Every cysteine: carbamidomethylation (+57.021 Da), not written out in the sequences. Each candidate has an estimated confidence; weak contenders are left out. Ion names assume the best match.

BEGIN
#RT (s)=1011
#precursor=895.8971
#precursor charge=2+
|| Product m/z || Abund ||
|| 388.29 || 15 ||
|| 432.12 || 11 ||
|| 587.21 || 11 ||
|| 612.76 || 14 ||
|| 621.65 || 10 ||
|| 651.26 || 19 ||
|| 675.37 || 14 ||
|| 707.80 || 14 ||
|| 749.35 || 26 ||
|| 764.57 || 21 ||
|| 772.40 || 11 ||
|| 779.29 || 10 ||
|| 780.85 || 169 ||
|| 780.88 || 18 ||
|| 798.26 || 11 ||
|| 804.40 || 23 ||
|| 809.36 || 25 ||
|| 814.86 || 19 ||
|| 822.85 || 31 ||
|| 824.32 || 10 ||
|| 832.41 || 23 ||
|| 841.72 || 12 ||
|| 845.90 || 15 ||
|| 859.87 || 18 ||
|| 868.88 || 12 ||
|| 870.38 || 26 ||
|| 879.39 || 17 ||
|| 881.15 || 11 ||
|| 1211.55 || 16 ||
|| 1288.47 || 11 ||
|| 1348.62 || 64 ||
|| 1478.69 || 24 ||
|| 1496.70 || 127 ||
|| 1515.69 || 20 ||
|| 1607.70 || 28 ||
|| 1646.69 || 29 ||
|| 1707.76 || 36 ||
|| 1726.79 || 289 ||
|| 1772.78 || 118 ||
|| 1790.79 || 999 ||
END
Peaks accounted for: prec = 1790.79, y13^2+ = 780.85, y13-CH4SO = 1496.70, y11 = 1348.62, b14^2+ = 822.85, y7 = 804.40, y10 = 1211.55, y3 = 388.29, y6 = 675.37, b11 = 1288.47
ID: TEPDHM[Oxidation]M[Oxidation]LEGDDKLK (prob. 90%)
PTMs: oxidation on M6 and oxidation on M7
Molecular formula: C73H119N19O29S2
Mass error: -3.7 ppm
Intensity explained: 62%
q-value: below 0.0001
Protein match: Uncharacterized protein LOC109101848 (LOC109101848, A0A9Q9XYJ4)
Protein positions: 112-126
Residues the ladder does not order: T1-E2, P3-D4, M6-L8, G10-D11, K13-L14

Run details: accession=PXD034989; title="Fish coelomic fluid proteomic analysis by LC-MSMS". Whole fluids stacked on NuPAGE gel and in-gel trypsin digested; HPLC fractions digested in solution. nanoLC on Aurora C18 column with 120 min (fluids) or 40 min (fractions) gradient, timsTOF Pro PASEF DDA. Enzyme used for proteolysis: trypsin. Instrument for these spectra: timsTOF Pro.